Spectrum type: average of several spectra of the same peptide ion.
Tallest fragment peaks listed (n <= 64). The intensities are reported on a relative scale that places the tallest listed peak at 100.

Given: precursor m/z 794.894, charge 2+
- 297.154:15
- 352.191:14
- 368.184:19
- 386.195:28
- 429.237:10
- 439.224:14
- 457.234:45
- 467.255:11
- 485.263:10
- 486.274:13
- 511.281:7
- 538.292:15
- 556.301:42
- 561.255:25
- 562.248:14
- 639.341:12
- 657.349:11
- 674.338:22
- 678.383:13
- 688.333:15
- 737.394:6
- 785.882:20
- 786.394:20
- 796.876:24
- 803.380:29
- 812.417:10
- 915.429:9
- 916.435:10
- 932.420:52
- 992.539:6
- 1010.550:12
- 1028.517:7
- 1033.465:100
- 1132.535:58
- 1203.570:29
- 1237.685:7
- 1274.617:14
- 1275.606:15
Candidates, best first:
1. AAATAAVTEELEAEGR: 99%
Elemental formula: C65H109N19O27
Backbone bonds with an ion: 9 of 15
Peak labels:
297.154,b4-H2O
368.184,b5-H2O
386.195,b5
429.237,a6
439.224,b6-H2O
457.234,b6
538.292,b7-H2O
556.301,b7
561.255,y5
639.341,b8-H2O
657.349,b8
674.338,y6
688.333,y13²⁺
785.882,precursor-H2O²⁺
786.394,b9
803.380,y7
915.429,b10
916.435,b10 iso1
932.420,y8
1028.517,b11
1033.465,y9
1132.535,y10
1203.570,y11
1274.617,y12
1275.606,y12 iso1

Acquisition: Biological source: Zea mays. Frag. method: CID.